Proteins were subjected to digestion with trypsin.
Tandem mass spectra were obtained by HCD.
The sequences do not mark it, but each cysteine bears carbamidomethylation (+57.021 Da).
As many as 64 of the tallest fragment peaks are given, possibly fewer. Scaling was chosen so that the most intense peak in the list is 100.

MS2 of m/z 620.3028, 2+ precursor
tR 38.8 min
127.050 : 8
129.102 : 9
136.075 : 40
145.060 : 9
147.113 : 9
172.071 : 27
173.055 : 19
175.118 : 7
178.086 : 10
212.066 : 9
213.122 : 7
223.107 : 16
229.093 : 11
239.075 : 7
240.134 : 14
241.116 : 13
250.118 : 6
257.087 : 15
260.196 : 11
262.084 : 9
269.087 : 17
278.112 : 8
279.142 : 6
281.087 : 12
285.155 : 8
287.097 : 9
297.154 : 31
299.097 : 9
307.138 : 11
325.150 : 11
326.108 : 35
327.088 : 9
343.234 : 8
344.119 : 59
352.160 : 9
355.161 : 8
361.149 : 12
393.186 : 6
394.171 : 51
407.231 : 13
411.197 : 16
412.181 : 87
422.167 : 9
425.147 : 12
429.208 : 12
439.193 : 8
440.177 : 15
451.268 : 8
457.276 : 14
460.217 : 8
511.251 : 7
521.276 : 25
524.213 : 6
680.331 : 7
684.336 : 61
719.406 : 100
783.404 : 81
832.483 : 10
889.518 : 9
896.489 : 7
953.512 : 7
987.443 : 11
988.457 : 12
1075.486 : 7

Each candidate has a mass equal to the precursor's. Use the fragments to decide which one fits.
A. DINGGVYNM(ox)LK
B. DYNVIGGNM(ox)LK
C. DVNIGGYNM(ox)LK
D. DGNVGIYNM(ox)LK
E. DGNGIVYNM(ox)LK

It's E: DGNGIVYNM(ox)LK. Per candidate, the matched b and y ions number 6 for A, 4 for B, 5 for C, 8 for D and 11 for E.

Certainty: 0.99
Fragment matches:
| m/z | ion |
|---|---|
| 719.406 | y6-CH4SO |
| 783.404 | y6 |
| 684.336 | y5 |
| 344.119 | b4 |
| 136.075 | imm Y |
| 326.108 | b4-H2O |
| 521.276 | y4 |
| 173.055 | b2 |
| 269.087 | b3-H2O |
| 440.177 | b5-NH3 |
| 457.276 | y4-CH4SO |
| 407.231 | y3 |
| 425.147 | internal YNM(ox) |
| 260.196 | y2 |
| 229.093 | internal GNG |
| 889.518 | y8-CH4SO |
| 129.102 | y1-H2O |
| 147.113 | y1 |
| 287.097 | b3 |
| 145.060 | a2 |
| 343.234 | y3-CH4SO |
| 439.193 | b5-H2O |
| 285.155 | internal NGI |
| 1075.486 | b10-H2O |
| 953.512 | y8 |
| 896.489 | y7 |
| 524.213 | internal VYNM(ox) |